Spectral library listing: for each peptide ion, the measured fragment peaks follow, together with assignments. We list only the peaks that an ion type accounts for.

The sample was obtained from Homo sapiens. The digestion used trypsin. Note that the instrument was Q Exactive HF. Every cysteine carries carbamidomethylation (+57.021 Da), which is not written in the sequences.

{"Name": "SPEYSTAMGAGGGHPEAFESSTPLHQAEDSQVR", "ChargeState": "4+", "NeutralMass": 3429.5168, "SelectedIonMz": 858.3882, "mzs": [296.124, 314.134, 390.165, 449.203, 477.198, 489.278, 535.255, 564.230, 640.324, 733.349, 804.385, 812.711, 836.394, 855.397, 899.078, 922.760, 932.443, 951.447, 956.445, 985.454, 1039.806, 1064.502, 1069.499, 1082.811, 1161.549, 1218.565, 1279.639, 1282.603, 1348.114], "intensities": [16, 77, 11, 25, 30, 28, 33, 10, 36, 10, 41, 12, 10, 39, 41, 30, 38, 14, 30, 58, 30, 67, 24, 10, 100, 16, 27, 19, 9], "assignment": ["b3-18", "b3", "PEY internal", "a4", "b4", "y4", "y9^2+", "b5", "y11^2+", "y6", "y7", "y23^3+", "y24^3+", "y25^3+", "y26^3+", "y27^3+", "y8", "y17^2+", "y28^3+", "y29^3+", "y30^3+", "y19^2+", "y9", "y31^3+", "y21^2+", "y23^2+", "y11", "y25^2+", "y26^2+"]}
Est. probability: 99%

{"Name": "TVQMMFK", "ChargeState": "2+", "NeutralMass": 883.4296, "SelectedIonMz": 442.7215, "mzs": [72.081, 74.061, 84.045, 84.081, 101.071, 104.053, 120.081, 129.102, 130.086, 147.113, 173.128, 183.113, 201.123, 228.134, 232.111, 260.105, 263.088, 276.169, 294.181, 312.153, 329.180, 391.145, 425.218, 556.261, 667.294, 684.316], "intensities": [35, 14, 11, 17, 18, 21, 18, 25, 9, 19, 100, 2, 14, 2, 2, 5, 2, 2, 11, 2, 2, 6, 8, 5, 8, 10], "assignment": ["immonium V", "a1", "immonium Q-17", "immonium K-17", "immonium Q", "immonium M", "immonium F", "y1-18", "y1-17", "y1", "a2", "b2-18", "b2", "VQ internal", "QM-28 internal", "QM internal", "MM internal", "y2-18", "y2", "b3-17", "b3", "QMM internal", "y3", "y4", "y5-17", "y5"]}
Est. probability: 99%

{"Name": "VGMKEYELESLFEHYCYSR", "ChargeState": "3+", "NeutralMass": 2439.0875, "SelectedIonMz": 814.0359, "mzs": [175.119, 443.187, 527.265, 545.276, 581.247, 585.244, 681.299, 718.327, 748.307, 781.016, 802.361, 808.036, 808.357, 837.382, 866.878, 885.367, 948.417, 950.461, 1004.434, 1012.937, 1014.407, 1076.989, 1161.473, 1166.548, 1274.558, 1361.602, 1490.637], "intensities": [63, 47, 21, 38, 27, 53, 41, 52, 97, 33, 30, 23, 24, 34, 32, 87, 71, 22, 25, 72, 85, 36, 100, 26, 29, 41, 21], "assignment": ["y1", "y6^2+", "b5-18", "b5", "y8^2+", "y4", "y10^2+", "y16^3+", "y5", "y18^3+", "y12^2+", "precursor-18^3+", "precursor-17^3+", "b7", "y13^2+", "y6", "y14^2+", "b8", "y15-17^2+", "y15^2+", "y7", "y16^2+", "y8", "b10", "y9", "y10", "y11"]}
Est. probability: 99%

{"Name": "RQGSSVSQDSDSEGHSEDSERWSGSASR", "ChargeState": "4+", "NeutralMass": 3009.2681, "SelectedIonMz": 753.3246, "mzs": [216.098, 225.098, 331.124, 473.220, 516.253, 530.901, 549.909, 550.243, 561.768, 587.324, 592.926, 615.320, 619.283, 621.933, 660.272, 683.804, 689.285, 702.356, 727.318, 727.625, 733.323, 748.825, 749.072, 749.321, 750.351, 779.335, 795.846, 796.351, 799.321, 824.360, 830.406, 888.884, 932.397, 944.882, 945.433, 989.910, 1032.461, 1033.430, 1090.945, 1147.497, 1198.486, 1363.574, 1420.586], "intensities": [12, 9, 8, 9, 16, 19, 12, 14, 36, 9, 10, 50, 10, 29, 13, 11, 29, 22, 44, 9, 11, 55, 100, 94, 12, 9, 17, 19, 14, 55, 18, 19, 36, 17, 33, 27, 7, 34, 28, 17, 8, 8, 8], "assignment": ["SQ internal", "HS internal", "SQD internal", "b9^2+", "b5", "y14^3+", "y15^3+", "y15^3+ M+1", "y10^2+", "a6", "y16^3+", "b6", "y11^2+", "y17^3+", "y18^3+", "y12^2+", "y19^3+", "b7", "y13^2+", "y20^3+", "y7-17", "precursor-18^4+", "precursor-17^4+", "precursor-17^4+ M+1", "y7", "b15^2+", "y14^2+", "y14^2+ M+1", "y22^3+", "y15^2+", "b8", "y16^2+", "y17^2+", "b18^2+", "b9", "y18^2+", "b10", "y19^2+", "y20^2+", "b11", "y22^2+", "b13", "b14"]}
Est. probability: 99%